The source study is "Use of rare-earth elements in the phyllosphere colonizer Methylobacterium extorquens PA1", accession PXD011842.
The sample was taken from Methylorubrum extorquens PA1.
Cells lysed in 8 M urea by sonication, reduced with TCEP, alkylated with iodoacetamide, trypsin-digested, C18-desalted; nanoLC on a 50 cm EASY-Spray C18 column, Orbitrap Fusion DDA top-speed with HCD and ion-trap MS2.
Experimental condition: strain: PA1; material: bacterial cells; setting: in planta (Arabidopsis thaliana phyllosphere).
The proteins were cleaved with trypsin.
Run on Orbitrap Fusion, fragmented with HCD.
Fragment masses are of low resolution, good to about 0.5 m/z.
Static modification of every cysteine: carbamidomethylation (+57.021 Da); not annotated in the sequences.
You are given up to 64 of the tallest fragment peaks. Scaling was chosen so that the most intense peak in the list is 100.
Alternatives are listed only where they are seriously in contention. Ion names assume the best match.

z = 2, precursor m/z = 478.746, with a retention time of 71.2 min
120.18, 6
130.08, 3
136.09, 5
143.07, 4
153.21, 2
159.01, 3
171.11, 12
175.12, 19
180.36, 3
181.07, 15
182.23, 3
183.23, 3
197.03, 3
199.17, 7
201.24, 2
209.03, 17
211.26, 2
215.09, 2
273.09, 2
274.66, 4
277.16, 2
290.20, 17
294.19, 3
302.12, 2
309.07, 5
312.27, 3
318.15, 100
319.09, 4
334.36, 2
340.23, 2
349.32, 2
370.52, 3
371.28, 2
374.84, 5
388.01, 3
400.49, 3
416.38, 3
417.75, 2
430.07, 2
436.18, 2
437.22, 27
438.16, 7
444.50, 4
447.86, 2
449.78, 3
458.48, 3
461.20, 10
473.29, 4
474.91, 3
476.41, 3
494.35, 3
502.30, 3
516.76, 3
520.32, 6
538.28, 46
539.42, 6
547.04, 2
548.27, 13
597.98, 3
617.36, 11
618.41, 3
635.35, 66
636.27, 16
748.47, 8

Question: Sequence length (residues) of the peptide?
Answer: 8 residues.

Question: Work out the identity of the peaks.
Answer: 175.12: y1, 290.20: y2, 437.22: y3, 538.28: y4, 635.35: y5, 318.15: y5++, 748.47: y6, 209.03: b2, 617.36: y5-H2O, 502.30: b5-H2O, 181.07: a2, 294.19: a3, 120.18: imm(F), 438.16: y3 isotope, 539.42: y4 isotope, 636.27: y5 isotope

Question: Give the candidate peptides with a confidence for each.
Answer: [Gln->pyro-Glu]-QPLPTFDR
Confidence: high

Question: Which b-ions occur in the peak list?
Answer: b2.

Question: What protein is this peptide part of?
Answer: Transketolase (tkt, A0AAX3WE77), residues 543 to 550.

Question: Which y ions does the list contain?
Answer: y1, y2, y3, y4, y5 and y6.